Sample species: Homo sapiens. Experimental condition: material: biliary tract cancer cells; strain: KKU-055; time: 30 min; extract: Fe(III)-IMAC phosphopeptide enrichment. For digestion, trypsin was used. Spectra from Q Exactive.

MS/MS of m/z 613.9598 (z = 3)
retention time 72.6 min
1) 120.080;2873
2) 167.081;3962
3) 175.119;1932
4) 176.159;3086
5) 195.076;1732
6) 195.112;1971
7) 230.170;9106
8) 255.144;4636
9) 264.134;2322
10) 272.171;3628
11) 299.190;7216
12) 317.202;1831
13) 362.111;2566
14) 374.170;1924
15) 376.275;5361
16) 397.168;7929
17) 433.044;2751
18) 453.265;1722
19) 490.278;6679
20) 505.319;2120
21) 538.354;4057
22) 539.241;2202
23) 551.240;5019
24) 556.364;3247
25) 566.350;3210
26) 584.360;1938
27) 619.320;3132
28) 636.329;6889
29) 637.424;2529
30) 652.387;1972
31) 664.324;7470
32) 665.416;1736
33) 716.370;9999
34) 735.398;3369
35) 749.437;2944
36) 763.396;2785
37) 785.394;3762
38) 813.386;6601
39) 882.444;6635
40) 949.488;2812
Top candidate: (tmt)-S(ph)PGLVPPS(ph)PEFAPR, probability 99%
Elemental formula: C75[13C]4H125N18[15N]O27P2
Cleavages seen: 9 of 13
Taxon: Homo sapiens
Order taken from the database: P2-G3, P6-S8, F11-A12
Ions assigned:
  120.080 imm. F
  175.119 y1
  195.112 internal PP
  230.170 whole tag
  255.144 y2-NH3
  272.171 y2
  362.111 internal PPS(ph)
  374.170 internal PEF
  397.168 b1
  453.265 b3-H3PO4
  490.278 y4
  539.241 y9^2
  551.240 b3
  566.350 b4-H3PO4
  619.320 y5
  636.329 a4
  664.324 b4
  665.416 b5-H3PO4
  716.370 y6
  735.398 a5
  763.396 b5
  785.394 y7-H3PO4
  882.444 y8-H3PO4